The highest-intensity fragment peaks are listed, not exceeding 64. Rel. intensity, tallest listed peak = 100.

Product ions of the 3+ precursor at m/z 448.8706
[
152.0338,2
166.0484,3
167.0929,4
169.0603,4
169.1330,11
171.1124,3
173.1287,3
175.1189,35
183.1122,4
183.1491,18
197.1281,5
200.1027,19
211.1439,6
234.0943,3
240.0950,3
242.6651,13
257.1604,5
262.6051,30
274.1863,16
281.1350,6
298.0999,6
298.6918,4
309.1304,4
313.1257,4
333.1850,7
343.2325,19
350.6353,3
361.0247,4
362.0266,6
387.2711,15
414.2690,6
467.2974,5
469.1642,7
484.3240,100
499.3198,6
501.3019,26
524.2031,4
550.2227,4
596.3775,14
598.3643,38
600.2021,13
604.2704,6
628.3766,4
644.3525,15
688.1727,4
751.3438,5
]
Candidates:
* GGGHC(+57.02)MTC(+57.02)PIVR | very high, 99%
Modifications: carbamidomethylation on C5 and carbamidomethylation on C8 | Calculated monoisotopic mass: 1343.5897 Da | Precursor mass error: +0.2 ppm | Protein: Arginine deiminase (arcA, P13981) | Protein positions: 402-413 | Precursor neutral mass: 1343.590 Da | Residues the ladder does not order: G1-H4
Annotation:
y1: 175.1189
internal-PI-CO: 183.1491
internal-PI: 211.1439
y4^2: 242.6651
y2-NH3: 257.1604
y2: 274.1863
a4: 281.1350
b4: 309.1304
y3: 387.2711
y4-NH3: 467.2974
b5: 469.1642
y4: 484.3240
b6: 600.2021
y5: 644.3525

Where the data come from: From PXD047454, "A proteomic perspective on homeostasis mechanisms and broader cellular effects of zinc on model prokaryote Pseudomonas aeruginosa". Species: Pseudomonas aeruginosa PAO1. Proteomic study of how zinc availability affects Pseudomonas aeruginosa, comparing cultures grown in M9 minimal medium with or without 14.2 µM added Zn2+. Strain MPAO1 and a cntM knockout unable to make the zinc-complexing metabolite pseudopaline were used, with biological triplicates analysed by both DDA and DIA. Sample details: material: cells; medium: M9 minimal medium; time: 16 h (mid-log phase). The digestion used trypsin. Instrument used: Q Exactive.